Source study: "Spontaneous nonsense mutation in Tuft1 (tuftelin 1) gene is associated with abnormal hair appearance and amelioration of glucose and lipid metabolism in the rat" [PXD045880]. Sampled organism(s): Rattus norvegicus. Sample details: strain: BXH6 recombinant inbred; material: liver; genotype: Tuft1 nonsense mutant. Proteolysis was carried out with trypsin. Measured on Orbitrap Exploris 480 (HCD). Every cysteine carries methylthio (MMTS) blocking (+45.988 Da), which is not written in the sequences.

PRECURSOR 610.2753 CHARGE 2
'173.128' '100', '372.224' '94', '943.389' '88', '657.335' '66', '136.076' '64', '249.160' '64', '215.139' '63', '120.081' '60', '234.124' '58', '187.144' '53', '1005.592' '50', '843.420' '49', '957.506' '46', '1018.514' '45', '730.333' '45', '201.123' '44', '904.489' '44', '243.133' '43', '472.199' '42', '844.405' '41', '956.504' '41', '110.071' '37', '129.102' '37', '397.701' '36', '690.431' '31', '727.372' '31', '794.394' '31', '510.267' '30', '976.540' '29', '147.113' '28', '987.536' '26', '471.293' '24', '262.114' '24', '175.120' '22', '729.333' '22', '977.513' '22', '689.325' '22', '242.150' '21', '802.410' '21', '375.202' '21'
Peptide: YICHFSFTR
Confidence: 99%
Modified residues: only the fixed ones | Molecular formula: C56H78N14O13S2 | Error: +3.8 ppm | Organism: Rattus norvegicus | Precursor neutral mass: 1218.536 Da | Residues whose order the peaks leave open: Y1-I2, S6-T8
Identified fragments:
'173.128' '100' [?], '372.224' '94' [?], '943.389' '88' [y7+], '657.335' '66' [y5+], '136.076' '64' [Imm-Y], '249.160' '64' [a2+], '215.139' '63' [?], '120.081' '60' [Imm-F], '234.124' '58' [?], '187.144' '53' [?], '1005.592' '50' [?], '843.420' '49' [?], '957.506' '46' [?], '1018.514' '45' [?], '730.333' '45' [?], '201.123' '44' [?], '904.489' '44' [?], '243.133' '43' [?], '472.199' '42' [y7++], '844.405' '41' [?], '956.504' '41' [?], '110.071' '37' [Imm-H], '129.102' '37' [?], '397.701' '36' [y6++], '690.431' '31' [?], '727.372' '31' [?], '794.394' '31' [y6+], '510.267' '30' [y4+], '976.540' '29' [?], '147.113' '28' [?], '987.536' '26' [?], '471.293' '24' [?], '262.114' '24' [?], '175.120' '22' [y1+], '729.333' '22' [?], '977.513' '22' [?], '689.325' '22' [?], '242.150' '21' [?], '802.410' '21' [?], '375.202' '21' [?]